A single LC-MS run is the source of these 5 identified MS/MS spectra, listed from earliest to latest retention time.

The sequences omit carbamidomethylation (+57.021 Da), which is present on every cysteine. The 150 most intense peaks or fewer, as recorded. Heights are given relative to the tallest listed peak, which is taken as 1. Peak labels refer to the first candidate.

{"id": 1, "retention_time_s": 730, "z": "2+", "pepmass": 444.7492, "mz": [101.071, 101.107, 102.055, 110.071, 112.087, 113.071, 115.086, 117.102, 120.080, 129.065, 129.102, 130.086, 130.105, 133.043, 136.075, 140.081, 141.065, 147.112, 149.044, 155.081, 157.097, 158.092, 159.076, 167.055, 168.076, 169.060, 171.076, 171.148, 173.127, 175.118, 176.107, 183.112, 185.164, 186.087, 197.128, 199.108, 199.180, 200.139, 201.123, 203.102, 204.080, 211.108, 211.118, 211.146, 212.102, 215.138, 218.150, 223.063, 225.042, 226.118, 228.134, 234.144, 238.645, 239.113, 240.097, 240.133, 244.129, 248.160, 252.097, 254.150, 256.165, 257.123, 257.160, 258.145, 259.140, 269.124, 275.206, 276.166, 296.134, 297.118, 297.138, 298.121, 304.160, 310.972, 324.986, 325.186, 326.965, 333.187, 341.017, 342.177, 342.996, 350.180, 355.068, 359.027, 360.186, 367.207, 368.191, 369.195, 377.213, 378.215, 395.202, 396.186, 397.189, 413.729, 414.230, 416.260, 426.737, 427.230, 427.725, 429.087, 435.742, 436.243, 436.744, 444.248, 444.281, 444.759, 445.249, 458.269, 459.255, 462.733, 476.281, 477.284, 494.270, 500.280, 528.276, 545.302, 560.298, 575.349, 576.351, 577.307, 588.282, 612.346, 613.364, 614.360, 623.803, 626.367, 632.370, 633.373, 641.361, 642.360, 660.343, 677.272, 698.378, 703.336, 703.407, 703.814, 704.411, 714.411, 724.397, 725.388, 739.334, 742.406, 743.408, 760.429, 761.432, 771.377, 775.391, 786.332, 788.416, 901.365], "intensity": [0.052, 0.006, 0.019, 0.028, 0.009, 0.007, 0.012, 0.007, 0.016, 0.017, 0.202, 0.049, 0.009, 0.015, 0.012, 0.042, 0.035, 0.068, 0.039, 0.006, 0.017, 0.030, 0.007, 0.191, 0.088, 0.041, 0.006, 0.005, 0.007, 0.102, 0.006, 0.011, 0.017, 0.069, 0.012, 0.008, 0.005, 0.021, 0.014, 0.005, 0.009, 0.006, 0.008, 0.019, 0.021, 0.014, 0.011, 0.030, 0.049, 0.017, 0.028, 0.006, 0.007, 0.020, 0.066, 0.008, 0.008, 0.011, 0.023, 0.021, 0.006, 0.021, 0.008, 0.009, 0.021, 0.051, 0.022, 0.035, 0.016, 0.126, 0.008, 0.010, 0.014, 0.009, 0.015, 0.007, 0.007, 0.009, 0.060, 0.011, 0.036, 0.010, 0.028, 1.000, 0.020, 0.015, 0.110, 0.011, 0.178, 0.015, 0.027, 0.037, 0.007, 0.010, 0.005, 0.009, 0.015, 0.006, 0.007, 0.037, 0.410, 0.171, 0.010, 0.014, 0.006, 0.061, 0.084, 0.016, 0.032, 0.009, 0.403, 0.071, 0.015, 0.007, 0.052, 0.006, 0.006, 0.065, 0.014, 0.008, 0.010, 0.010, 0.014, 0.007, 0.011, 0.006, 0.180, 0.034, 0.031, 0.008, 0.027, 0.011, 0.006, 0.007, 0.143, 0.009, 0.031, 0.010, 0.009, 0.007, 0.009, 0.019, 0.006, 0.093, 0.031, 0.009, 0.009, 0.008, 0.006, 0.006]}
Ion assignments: y1 = 175.118 | y2 = 276.166 | y3 = 377.213 | y4 = 476.281 | y4(2+) = 238.645 | y5 = 575.349 | y6 = 632.370 | y7 = 703.407 | y8 = 760.429 | b2 = 186.087 | b3 = 257.123 | y2-NH3 = 259.140 | y3-NH3 = 360.186 | y4-H2O = 458.269 | y4-NH3 = 459.255 | y6-H2O = 614.360 | b2-H2O = 168.076 | b2-NH3 = 169.060 | b3-H2O = 239.113 | b3-NH3 = 240.097 | b4-H2O = 296.134 | b4-NH3 = 297.118 | b5-H2O = 395.202 | b5-NH3 = 396.186 | b6-H2O = 494.270 | a1 = 101.071 | a2 = 158.092 | precursor-H2O(2+) = 435.742 | internal GA = 129.065 | internal GV-CO = 129.102 | internal GV = 157.097 | internal VT-CO = 173.127 | internal VT-H2O = 183.112 | internal VT = 201.123 | internal TT = 203.102 | internal AGV = 228.134 | internal GVV = 256.165 | R-NH3 immonium = 112.087 | internal GV-CO isotope = 130.105 | b4-NH3 isotope = 298.121 | y3 isotope = 378.215 | b5-NH3 isotope = 397.189 | precursor-H2O(2+) isotope = 436.243 | precursor-H2O(2+) 2nd isotope = 436.744 | y4 isotope = 477.284 | y5 isotope = 576.351 | y6 isotope = 633.373 | y7 isotope = 704.411 | y8 isotope = 761.432
Match: QGAGVVTTR (prob. 0.99)

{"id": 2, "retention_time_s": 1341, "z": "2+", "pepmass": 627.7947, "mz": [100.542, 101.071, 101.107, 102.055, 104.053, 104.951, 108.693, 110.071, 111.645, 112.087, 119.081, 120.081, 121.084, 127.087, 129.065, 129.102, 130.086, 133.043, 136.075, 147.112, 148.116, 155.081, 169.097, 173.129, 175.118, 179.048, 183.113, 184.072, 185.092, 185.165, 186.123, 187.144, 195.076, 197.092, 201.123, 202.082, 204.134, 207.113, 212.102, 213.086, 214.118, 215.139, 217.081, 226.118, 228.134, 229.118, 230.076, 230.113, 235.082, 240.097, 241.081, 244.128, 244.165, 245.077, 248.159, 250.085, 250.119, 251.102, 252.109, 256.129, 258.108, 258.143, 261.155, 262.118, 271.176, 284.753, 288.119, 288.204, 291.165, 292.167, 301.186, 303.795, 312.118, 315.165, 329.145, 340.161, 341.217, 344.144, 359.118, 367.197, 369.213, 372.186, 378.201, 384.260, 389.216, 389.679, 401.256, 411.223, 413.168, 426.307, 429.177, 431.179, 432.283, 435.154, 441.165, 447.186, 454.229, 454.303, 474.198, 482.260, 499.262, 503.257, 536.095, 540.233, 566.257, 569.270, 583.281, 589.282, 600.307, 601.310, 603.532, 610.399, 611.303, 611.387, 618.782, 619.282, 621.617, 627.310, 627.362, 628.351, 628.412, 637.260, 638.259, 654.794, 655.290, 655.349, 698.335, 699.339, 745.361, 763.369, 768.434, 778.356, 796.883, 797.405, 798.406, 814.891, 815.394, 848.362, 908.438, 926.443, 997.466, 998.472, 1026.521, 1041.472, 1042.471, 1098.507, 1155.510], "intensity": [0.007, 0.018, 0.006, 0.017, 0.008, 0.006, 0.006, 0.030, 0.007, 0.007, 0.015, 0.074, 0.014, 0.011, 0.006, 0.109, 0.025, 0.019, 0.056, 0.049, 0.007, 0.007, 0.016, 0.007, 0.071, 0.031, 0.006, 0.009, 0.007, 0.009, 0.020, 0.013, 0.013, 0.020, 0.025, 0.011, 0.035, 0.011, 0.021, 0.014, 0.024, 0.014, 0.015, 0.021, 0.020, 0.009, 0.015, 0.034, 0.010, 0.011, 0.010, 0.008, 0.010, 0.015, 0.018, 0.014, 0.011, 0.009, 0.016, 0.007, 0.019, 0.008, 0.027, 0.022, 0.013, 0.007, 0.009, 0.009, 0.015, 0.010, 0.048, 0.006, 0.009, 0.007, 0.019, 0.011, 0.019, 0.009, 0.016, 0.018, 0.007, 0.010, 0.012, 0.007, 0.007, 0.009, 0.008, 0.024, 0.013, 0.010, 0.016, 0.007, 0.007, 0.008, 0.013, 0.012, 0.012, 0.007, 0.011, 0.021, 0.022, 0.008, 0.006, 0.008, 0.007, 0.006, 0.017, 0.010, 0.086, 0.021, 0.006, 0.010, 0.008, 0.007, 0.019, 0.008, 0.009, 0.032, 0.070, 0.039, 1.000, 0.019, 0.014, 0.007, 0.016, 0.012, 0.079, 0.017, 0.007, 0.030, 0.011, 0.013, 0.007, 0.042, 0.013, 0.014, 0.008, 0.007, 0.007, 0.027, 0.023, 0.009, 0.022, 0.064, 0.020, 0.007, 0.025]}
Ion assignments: y1 = 147.112 | y2 = 248.159 | y3 = 411.223 | y4 = 482.260 | y5 = 611.303 | y6 = 698.335 | y7 = 797.405 | y8 = 926.443 | y9 = 1041.472 | y10 = 1155.510 | b2 = 214.118 | b3 = 329.145 | y1-H2O = 129.102 | y1-NH3 = 130.086 | y8-H2O = 908.438 | b2-NH3 = 197.092 | b3-NH3 = 312.118 | b4-NH3 = 441.165 | b5-NH3 = 540.233 | a2 = 186.123 | internal SEA = 288.119 | internal DEV = 344.144 | internal NDE = 359.118 | internal DEVS = 431.179 | K immonium = 101.107 | E immonium = 102.055 | Y immonium = 136.075 | y1 isotope = 148.116 | y6 isotope = 699.339 | y7 isotope = 798.406 | y9 isotope = 1042.471
Match: VNDEVSEAYTK (prob. 0.99)

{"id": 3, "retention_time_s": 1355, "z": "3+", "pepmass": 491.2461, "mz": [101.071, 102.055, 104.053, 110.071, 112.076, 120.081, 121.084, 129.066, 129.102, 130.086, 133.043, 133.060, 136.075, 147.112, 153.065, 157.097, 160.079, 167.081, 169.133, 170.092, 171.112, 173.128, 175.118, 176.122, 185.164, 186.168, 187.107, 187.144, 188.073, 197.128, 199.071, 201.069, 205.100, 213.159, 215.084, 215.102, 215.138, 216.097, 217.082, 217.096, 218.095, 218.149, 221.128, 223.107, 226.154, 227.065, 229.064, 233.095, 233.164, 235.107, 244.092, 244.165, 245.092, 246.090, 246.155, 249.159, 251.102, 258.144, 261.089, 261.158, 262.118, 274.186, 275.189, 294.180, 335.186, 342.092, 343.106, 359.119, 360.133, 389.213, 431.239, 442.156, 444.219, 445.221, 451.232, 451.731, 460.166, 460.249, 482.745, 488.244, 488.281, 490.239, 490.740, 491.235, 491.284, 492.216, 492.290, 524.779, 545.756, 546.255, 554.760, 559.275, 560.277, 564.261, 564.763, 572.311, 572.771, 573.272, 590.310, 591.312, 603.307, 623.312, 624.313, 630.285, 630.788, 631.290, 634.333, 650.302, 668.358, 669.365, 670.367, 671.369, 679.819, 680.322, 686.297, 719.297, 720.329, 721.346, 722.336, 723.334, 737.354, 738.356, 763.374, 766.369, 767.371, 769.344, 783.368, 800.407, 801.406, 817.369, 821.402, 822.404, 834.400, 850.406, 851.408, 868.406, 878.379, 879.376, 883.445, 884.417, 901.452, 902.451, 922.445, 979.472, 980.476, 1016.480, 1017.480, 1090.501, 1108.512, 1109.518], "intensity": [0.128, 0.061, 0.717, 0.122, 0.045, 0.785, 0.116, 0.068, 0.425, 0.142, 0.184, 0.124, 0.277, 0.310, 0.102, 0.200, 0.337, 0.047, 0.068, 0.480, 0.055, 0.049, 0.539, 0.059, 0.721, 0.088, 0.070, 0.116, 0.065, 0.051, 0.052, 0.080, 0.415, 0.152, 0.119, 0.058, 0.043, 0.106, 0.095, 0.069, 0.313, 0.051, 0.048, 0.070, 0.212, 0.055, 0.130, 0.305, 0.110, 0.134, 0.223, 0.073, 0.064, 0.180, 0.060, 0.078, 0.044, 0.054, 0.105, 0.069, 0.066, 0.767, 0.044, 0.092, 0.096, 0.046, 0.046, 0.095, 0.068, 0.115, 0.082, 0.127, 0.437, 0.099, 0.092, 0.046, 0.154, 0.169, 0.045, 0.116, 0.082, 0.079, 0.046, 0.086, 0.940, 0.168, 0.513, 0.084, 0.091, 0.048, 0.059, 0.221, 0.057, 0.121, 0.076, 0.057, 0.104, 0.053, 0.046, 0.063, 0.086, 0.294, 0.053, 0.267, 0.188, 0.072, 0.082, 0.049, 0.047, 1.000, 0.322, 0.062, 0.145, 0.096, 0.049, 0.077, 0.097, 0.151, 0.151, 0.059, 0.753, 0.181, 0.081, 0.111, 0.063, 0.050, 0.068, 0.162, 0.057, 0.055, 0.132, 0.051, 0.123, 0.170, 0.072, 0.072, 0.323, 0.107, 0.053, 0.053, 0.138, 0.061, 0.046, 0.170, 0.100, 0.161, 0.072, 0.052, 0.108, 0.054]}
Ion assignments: y1 = 175.118 | y4 = 444.219 | y5 = 572.311 | y6 = 669.365 | y6(2+) = 335.186 | y7 = 800.407 | y8 = 901.452 | y8(2+) = 451.232 | y9 = 1016.480 | y10(2+) = 572.771 | y11(2+) = 630.285 | y12(2+) = 679.819 | b2 = 213.159 | y8-H2O = 883.445 | y10-NH3(2+) = 564.261 | a2 = 185.164 | internal DQD = 359.119 | internal DQDT = 460.166 | Q immonium = 101.071 | M immonium = 104.053 | y1 isotope = 176.122 | a2 isotope = 186.168 | y4 isotope = 445.221 | y8(2+) isotope = 451.731 | y10-NH3(2+) isotope = 564.763 | y10(2+) isotope = 573.272 | y11(2+) isotope = 630.788 | y11(2+) 2nd isotope = 631.290 | y6 isotope = 670.367 | y6 2nd isotope = 671.369 | y12(2+) isotope = 680.322 | y7 isotope = 801.406 | y8 isotope = 902.451 | y9 isotope = 1017.480
Match: IVDQDTMPKPGDR (prob. 0.99)

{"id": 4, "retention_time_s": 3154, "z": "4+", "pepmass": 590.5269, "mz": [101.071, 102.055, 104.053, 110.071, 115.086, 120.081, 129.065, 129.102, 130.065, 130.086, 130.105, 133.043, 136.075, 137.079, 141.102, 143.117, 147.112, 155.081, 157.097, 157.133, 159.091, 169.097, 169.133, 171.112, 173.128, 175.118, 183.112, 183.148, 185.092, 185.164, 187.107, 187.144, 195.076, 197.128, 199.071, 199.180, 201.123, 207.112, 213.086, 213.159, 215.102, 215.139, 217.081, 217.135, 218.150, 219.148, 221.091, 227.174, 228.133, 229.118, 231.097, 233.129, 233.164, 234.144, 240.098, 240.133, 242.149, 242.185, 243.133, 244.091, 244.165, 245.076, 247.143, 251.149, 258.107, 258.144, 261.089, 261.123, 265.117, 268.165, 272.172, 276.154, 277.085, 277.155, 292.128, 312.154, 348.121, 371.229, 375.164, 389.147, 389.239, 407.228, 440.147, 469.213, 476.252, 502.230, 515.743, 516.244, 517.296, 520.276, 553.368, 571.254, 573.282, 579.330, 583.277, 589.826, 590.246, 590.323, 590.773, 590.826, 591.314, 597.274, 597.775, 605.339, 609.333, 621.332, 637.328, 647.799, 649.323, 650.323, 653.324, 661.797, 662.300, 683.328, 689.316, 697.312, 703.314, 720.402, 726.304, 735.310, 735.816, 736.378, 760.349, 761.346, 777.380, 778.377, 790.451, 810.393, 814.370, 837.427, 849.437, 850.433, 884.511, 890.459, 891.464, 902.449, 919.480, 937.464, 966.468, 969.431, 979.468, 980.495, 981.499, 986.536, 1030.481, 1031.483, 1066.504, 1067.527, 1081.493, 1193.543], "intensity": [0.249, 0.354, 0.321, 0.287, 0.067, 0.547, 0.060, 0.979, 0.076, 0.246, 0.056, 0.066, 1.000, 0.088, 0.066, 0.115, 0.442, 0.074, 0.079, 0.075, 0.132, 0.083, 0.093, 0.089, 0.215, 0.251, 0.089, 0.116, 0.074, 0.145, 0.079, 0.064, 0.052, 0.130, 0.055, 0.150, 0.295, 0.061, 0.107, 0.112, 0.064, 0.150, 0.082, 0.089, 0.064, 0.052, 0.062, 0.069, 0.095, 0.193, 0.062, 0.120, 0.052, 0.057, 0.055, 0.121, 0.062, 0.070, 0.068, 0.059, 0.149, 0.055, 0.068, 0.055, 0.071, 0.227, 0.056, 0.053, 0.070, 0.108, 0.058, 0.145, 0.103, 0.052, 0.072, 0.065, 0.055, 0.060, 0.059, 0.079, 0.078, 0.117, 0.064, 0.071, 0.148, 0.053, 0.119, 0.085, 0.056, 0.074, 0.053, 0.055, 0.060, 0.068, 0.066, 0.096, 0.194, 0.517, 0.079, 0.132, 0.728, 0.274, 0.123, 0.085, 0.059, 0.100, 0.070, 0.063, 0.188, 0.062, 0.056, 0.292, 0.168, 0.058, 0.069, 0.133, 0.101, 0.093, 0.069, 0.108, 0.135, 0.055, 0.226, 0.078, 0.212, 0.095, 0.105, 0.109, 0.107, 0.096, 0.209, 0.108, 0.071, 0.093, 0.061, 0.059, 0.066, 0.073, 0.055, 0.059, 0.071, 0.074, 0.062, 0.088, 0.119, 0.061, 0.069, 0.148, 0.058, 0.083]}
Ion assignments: y1 = 147.112 | y2 = 276.154 | y3 = 389.239 | y4 = 520.276 | y5 = 649.323 | y6 = 777.380 | y7 = 890.459 | b2 = 242.185 | b3 = 371.229 | b5 = 637.328 | b8 = 1030.481 | b8(2+) = 515.743 | b9 = 1193.543 | b9(2+) = 597.274 | b10(2+) = 661.797 | b11(2+) = 735.310 | y1-H2O = 129.102 | y1-NH3 = 130.086 | y2-H2O = 258.144 | y6-NH3 = 760.349 | b11-H2O(2+) = 726.304 | a5 = 609.333 | internal QEM = 389.147 | internal YEM(+15.99) = 440.147 | internal IQEM = 502.230 | Q immonium = 101.071 | E immonium = 102.055 | M immonium = 104.053 | H immonium = 110.071 | Y immonium = 136.075 | y1-H2O isotope = 130.105 | Y immonium isotope = 137.079 | y2 isotope = 277.155 | b8(2+) isotope = 516.244 | b9(2+) isotope = 597.775 | y5 isotope = 650.323 | b10(2+) isotope = 662.300 | b11(2+) isotope = 735.816 | y6-NH3 isotope = 761.346 | y6 isotope = 778.377 | y7 isotope = 891.464 | b8 isotope = 1031.483
Match: LKEEHYTEYEM(+15.99)IQEMIEK (prob. 0.99)

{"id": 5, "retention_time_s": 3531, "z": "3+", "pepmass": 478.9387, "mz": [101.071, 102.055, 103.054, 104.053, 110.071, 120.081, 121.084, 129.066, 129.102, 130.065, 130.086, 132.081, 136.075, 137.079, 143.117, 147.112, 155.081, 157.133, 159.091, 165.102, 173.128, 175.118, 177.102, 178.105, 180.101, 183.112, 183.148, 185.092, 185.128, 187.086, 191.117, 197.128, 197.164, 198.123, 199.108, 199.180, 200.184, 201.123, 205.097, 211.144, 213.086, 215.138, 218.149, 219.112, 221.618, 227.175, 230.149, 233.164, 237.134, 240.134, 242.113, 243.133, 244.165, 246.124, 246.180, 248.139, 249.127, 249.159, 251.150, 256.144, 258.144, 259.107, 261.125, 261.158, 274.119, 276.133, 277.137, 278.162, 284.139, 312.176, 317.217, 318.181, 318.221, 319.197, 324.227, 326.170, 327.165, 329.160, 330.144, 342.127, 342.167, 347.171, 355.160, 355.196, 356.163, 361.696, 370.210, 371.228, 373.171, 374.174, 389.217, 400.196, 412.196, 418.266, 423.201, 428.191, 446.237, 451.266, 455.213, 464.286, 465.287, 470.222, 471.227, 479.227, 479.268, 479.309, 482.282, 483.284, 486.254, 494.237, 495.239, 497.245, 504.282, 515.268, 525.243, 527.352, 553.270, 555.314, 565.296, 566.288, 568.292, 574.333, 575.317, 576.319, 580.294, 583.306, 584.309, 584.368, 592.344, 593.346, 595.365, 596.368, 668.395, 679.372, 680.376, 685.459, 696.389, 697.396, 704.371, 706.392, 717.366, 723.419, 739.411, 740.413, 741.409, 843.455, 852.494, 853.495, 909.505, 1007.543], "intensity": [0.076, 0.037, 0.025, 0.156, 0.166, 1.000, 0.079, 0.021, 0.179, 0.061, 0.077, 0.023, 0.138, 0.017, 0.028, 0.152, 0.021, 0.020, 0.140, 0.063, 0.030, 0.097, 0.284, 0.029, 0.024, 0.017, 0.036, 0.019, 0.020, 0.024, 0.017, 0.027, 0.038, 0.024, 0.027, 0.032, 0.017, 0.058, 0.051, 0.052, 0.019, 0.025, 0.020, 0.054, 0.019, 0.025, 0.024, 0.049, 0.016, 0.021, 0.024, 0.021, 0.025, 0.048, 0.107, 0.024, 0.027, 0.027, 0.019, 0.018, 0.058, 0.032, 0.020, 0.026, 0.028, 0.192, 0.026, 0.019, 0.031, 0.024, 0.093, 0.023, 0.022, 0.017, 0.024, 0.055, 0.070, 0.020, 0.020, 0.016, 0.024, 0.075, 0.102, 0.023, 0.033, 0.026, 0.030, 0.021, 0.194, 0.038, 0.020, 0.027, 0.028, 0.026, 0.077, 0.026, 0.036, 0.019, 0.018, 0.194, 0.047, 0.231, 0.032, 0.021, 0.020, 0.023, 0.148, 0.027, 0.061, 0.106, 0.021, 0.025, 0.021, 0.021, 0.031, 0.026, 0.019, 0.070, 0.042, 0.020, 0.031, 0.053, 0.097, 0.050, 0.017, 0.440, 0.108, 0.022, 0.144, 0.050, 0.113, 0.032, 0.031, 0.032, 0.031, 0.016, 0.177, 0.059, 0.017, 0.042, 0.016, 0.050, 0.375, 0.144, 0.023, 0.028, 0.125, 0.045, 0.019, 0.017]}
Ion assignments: y1 = 147.112 | y2 = 246.180 | y3 = 317.217 | y4 = 464.286 | y5 = 592.344 | y6 = 739.411 | y6(2+) = 370.210 | y7 = 852.494 | b2 = 258.144 | b3 = 373.171 | b4 = 470.222 | b5 = 583.306 | b6 = 696.389 | b7 = 843.455 | y1-H2O = 129.102 | y1-NH3 = 130.086 | y5-NH3 = 575.317 | y6-NH3(2+) = 361.696 | b2-H2O = 240.134 | b3-H2O = 355.160 | b5-H2O = 565.296 | a2 = 230.149 | a5 = 555.314 | a6 = 668.395 | internal PL-CO = 183.148 | internal DP-CO = 185.092 | internal FA-CO = 191.117 | internal LL-CO = 199.180 | internal PL = 211.144 | internal DP = 213.086 | internal FA = 219.112 | internal LL = 227.175 | internal LF-CO = 233.164 | internal FQ-CO = 248.139 | internal LF = 261.158 | internal FQ = 276.133 | internal FAV = 318.181 | internal PLL = 324.227 | internal DPL = 326.170 | internal EDP = 342.127 | internal QFA = 347.171 | internal LFQ = 389.217 | internal FQF = 423.201 | internal QFAV = 446.237 | internal EDPL = 455.213 | internal FQFA = 494.237 | Q immonium = 101.071 | E immonium = 102.055 | F immonium = 120.081 | F immonium isotope = 121.084 | internal FQ isotope = 277.137 | y3 isotope = 318.221 | b3-H2O isotope = 356.163 | b3 isotope = 374.174 | y4 isotope = 465.287 | b4 isotope = 471.227 | internal FQFA isotope = 495.239 | y5-NH3 isotope = 576.319 | b5 isotope = 584.309 | y5 isotope = 593.346 | b6 isotope = 697.396 | y6 isotope = 740.413 | y7 isotope = 853.495
Match: KEDPLLFQFAVK (prob. 0.99)

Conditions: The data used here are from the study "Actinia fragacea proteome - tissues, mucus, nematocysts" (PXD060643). Taxonomy: Actinia fragacea. The sample: material: nematocysts; extract: SDT buffer protein extract, trypsin digest. The digesting enzyme was trypsin. Spectrometer: Q Exactive HF.